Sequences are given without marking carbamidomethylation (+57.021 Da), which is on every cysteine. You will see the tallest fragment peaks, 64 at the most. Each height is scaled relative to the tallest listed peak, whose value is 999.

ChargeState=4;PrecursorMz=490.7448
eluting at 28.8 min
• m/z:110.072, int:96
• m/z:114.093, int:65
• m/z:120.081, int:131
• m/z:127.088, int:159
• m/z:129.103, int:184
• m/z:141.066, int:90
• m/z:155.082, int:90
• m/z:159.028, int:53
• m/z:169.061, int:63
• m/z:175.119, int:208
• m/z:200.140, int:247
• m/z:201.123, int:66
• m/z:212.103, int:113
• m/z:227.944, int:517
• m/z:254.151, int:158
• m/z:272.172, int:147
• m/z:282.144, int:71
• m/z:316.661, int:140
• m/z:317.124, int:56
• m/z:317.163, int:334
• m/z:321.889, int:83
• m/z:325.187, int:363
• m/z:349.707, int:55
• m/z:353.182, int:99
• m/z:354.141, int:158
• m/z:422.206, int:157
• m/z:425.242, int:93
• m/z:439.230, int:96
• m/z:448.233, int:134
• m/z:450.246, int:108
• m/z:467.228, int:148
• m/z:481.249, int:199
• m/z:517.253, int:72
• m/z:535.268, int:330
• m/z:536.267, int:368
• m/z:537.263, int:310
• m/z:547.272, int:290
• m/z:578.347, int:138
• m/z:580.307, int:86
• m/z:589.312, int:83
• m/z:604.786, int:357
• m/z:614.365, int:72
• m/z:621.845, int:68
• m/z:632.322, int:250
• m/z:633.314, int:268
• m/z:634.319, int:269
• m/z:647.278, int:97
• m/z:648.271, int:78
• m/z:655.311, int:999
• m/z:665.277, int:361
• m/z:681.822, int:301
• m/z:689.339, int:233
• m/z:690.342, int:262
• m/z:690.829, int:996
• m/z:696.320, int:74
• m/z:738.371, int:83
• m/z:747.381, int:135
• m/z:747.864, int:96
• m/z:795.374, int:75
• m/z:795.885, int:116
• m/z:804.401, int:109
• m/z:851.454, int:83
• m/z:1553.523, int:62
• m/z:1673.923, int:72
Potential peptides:
* IN[-17.0265]AANIATDDERDKFAGR 65%
* INAAN[-17.0265]IATDDERDKFAGR 5%
Neutral mass: 1958.950 Da
Peak annotations for the first candidate:
120.081 → imm F
141.066 → int(N[-17.0265]A-CO)
169.061 → int(N[-17.0265]A)
175.119 → y1
254.151 → a3
282.144 → b3
325.187 → a4
353.182 → b4
354.141 → int(N[-17.0265]AAN)
425.242 → y7++
439.230 → a5
450.246 → y4
467.228 → b5
481.249 → y8-NH3++
547.272 → y9++
578.347 → y5
580.307 → b6
604.786 → y10++
634.319 → b7-NH3
655.311 → y11++
681.822 → y12-H2O++
690.829 → y12++
738.371 → y13-H2O++
747.381 → y13++
795.374 → y14-H2O++
795.885 → y14-NH3++
804.401 → y14++

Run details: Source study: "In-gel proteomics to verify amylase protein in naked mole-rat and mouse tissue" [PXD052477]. The study's record names Mus musculus and Heterocephalus glaber. Conditions of this sample: extract: in-gel tryptic digest. Cleaved with trypsin. MS2 spectra: HCD, acquired on Orbitrap Exploris 480.